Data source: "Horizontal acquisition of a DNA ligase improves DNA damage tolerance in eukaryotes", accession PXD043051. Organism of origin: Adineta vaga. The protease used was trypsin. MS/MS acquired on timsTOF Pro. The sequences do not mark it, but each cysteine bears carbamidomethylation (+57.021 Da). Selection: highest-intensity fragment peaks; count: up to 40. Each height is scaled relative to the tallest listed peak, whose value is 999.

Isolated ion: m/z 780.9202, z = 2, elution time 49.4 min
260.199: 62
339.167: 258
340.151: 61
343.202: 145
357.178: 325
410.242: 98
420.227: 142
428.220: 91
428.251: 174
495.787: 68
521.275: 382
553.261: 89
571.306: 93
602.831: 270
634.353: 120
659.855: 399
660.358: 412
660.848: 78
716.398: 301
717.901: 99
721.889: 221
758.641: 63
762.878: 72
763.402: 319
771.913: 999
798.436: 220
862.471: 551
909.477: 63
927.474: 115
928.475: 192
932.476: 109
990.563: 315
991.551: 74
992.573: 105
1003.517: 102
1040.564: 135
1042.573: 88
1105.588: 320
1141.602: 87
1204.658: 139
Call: ELNVDKVEITCLK (confidence 50%); or ELNVDKVEITCIK (confidence 50%)
Mass alone cannot separate the I and L versions.
Precursor neutral mass: 1559.826 Da
Assigned peaks (top candidate):
260.199: 62 "y2"
339.167: 258 "b3-18"
340.151: 61 "b3-17"
343.202: 145 "none"
357.178: 325 "b3"
410.242: 98 "none"
420.227: 142 "y3"
428.220: 91 "none"
428.251: 174 "none"
495.787: 68 "y8^2+"
521.275: 382 "y4"
553.261: 89 "b5-18"
571.306: 93 "b10^2+"
602.831: 270 "y10^2+"
634.353: 120 "y5"
659.855: 399 "y11^2+"
660.358: 412 "y11^2+ 13C"
660.848: 78 "none"
716.398: 301 "y12^2+"
717.901: 99 "none"
721.889: 221 "none"
758.641: 63 "none"
762.878: 72 "none"
763.402: 319 "y6"
771.913: 999 "precursor-18^2+"
798.436: 220 "b7"
862.471: 551 "y7"
909.477: 63 "b8-18"
927.474: 115 "b8"
928.475: 192 "none"
932.476: 109 "none"
990.563: 315 "y8"
991.551: 74 "none"
992.573: 105 "none"
1003.517: 102 "none"
1040.564: 135 "b9"
1042.573: 88 "none"
1105.588: 320 "y9"
1141.602: 87 "b10"
1204.658: 139 "y10"